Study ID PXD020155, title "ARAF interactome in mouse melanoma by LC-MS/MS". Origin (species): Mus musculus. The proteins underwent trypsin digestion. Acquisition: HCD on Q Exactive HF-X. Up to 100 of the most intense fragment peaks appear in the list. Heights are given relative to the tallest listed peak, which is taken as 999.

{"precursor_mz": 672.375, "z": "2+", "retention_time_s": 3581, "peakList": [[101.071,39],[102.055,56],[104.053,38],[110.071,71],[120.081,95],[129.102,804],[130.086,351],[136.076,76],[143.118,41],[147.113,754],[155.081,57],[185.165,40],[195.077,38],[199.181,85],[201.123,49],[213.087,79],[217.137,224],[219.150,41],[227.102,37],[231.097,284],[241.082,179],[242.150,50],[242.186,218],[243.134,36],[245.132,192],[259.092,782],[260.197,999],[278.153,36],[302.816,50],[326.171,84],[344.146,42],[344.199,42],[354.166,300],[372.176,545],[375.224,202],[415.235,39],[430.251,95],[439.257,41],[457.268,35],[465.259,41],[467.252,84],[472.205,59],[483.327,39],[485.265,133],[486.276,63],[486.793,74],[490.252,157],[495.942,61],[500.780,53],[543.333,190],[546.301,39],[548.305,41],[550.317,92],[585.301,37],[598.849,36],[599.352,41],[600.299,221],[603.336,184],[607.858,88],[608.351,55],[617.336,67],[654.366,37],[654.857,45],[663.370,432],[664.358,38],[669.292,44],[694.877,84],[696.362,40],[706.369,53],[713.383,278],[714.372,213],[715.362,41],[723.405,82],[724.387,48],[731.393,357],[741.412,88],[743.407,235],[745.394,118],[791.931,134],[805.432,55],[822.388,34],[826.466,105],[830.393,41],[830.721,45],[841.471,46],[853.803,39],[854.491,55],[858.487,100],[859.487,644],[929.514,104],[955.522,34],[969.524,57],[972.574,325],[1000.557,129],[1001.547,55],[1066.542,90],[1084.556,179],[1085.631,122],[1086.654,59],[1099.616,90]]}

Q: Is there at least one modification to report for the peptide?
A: No reportable modification.

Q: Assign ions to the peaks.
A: 101.071 is Imm-Q, 102.055 is a1, 129.102 is y1-H2O, 130.086 is y1-NH3, 147.113 is y1, 231.097 is a2, 241.082 is b2-H2O, 242.150 is internal QL, 242.186 is y2-H2O, 243.134 is internal EL, 259.092 is b2, 260.197 is y2, 344.146 is internal LDD, 354.166 is b3-H2O, 372.176 is b3, 375.224 is y3, 430.251 is y7^2, 457.268 is a4, 467.252 is b4-H2O, 472.205 is internal QLDD, 483.327 is internal LLKQ, 485.265 is b4, 486.793 is y8^2, 490.252 is y4, 543.333 is y9^2, 598.849 is y10-H2O^2, 599.352 is y10-H2O^2 isotope, 603.336 is y5, 607.858 is y10^2, 663.370 is parent-H2O^2, 713.383 is y6-H2O, 714.372 is y6-NH3, 723.405 is b6-H2O, 724.387 is b6-NH3, 731.393 is y6, 741.412 is b6, 841.471 is y7-H2O, 854.491 is b7, 859.487 is y7, 969.524 is b8, 972.574 is y8, 1066.542 is b9-H2O, 1084.556 is b9

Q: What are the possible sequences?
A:
1. EELLKQLDDLK - 99%

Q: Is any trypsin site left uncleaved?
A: 1, namely after K5.

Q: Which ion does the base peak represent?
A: m/z 260.197 corresponds to y2, i.e. the last 2 residues (LK), charge 1+.

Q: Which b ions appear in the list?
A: b2, b3, b4, b6, b7, b8 and b9.